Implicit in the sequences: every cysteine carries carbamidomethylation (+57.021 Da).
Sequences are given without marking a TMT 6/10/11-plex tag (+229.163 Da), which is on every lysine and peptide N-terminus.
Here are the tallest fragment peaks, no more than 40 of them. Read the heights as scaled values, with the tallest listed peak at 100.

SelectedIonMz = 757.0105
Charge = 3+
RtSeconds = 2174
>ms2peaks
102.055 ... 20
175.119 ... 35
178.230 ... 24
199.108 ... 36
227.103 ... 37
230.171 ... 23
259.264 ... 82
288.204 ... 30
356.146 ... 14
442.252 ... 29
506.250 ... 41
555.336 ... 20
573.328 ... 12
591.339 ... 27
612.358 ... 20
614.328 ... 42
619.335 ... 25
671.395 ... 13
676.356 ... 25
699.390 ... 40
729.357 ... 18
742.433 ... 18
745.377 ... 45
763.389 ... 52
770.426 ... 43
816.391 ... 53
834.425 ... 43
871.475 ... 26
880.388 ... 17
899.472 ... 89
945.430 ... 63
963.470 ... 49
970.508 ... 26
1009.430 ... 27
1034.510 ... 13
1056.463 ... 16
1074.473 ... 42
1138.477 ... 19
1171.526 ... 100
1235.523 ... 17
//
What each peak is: y1 +R (175.119), y2 +I (288.204), y7 (880.388), y8 +E (1009.430), y9 +E (1138.477), y10 +P (1235.523), b2 +M(+15.99)E (506.250), b3 +I (619.335), b4 +G (676.356), b5 +S (763.389), b6 +A (834.425), b7 +E (963.470), b8 +A (1034.510), y5-CH4SO (614.328), y6-CH4SO (729.357), y7-CH4SO (816.391), y8-CH4SO (945.430), y9-CH4SO (1074.473), y10-CH4SO (1171.526), b2-CH4SO (442.252), b3-CH4SO (555.336), b4-CH4SO (612.358), b5-CH4SO (699.390), b5-H2O (745.377), b6-CH4SO (770.426), b7-CH4SO (899.472), b8-CH4SO (970.508), a3 (591.339), int(PEE) (356.146), imm E (102.055), tag ion (230.171)
Plausible peptides:
* M(+15.99)EIGSAEAPEESDNM(+15.99)EIR (99%)
Chemical formula: C88[13C]4H150N23[15N]O38S2 | Monoisotopic mass: 2268.0089 Da | Precursor mass error: +0.3 ppm | Intensity explained: 81% | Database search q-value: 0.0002 | Taxon: Bacillus subtilis | Residues whose order the peaks leave open: M1-E2, S12-E16

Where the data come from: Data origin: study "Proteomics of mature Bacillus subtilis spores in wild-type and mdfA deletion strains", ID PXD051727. Sample from Bacillus subtilis PY79. Sample details: strain: PY79; material: mature spores; extract: high pH reversed-phase peptide fraction; fraction: 1. Protein digestion was performed with trypsin. Source instrument: Orbitrap Fusion.